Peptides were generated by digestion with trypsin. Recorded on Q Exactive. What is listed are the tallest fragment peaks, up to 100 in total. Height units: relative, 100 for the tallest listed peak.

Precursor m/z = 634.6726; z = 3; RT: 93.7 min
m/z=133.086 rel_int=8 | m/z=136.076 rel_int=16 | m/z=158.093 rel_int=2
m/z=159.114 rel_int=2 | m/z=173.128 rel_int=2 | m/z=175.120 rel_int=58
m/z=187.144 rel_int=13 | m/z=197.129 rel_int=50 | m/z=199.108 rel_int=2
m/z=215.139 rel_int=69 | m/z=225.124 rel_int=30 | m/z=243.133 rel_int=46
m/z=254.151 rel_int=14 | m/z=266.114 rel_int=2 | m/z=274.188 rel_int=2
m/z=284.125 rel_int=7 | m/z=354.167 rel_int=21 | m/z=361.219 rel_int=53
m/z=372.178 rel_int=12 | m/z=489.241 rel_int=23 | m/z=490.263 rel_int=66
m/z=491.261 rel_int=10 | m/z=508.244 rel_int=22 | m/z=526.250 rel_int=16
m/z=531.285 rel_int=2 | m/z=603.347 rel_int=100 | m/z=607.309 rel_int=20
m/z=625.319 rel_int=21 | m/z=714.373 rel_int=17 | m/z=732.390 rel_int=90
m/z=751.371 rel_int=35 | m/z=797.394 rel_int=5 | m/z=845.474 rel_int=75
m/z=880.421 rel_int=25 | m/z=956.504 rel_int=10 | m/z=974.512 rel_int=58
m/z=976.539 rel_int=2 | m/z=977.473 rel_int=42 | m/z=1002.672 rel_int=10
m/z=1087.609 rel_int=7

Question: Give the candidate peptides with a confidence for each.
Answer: ELEATVATLELELESVR (confidence 0.99)

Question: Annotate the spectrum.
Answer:
175.120  y1
274.188  y2
361.219  y3
490.263  y4
603.347  y5
732.390  y6
845.474  y7
974.512  y8
1087.609  y9
243.133  b2
372.178  b3
714.373  b7
158.093  y1-NH3
956.504  y8-H2O
225.124  b2-H2O
354.167  b3-H2O
526.250  b5-H2O
625.319  b6-H2O
215.139  a2

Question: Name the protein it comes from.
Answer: COP1-interactive protein 1 (CIP1, F4JZY1), residues 1030 to 1046; number of other genes with the same peptide: 4.

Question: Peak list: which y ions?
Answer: y1, y2, y3, y4, y5, y6, y7, y8 and y9.